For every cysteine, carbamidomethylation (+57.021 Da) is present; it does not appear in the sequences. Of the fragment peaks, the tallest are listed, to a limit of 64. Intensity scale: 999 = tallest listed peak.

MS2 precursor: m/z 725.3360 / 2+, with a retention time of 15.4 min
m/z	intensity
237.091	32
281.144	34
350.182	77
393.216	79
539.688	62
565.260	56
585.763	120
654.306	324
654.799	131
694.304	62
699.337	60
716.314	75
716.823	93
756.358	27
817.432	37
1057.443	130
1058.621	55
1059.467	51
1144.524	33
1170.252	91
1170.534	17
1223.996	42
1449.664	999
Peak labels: 1449.664 = precursor; 654.306 = y12++; 1057.443 = y10; 585.763 = y11++; 716.823 = precursor-NH3++; 694.304 = b7; 699.337 = y6; 1144.524 = b12; 756.358 = y7; 1170.534 = y11
Peptide: AAHLGDEGAANHMR - 0.90
Theoretical neutral mass: 1448.6579 Da; Precursor error: -0.3 ppm; Intensity explained: 69%; Cleavages seen: 6 of 13; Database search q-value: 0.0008; Protein match: N-succinylarginine dihydrolase 1 (astB1, Q9AAL4); Location: 166-179; Residues whose order the peaks leave open: G5-E7, A9-H12, M13-R14

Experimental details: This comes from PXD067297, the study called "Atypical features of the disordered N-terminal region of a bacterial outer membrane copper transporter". Source organism: Caulobacter vibrioides NA1000. Recorded for this sample: strain: NA1000; medium: PYE. Enzyme used for proteolysis: trypsin. The instrument used was timsTOF Pro.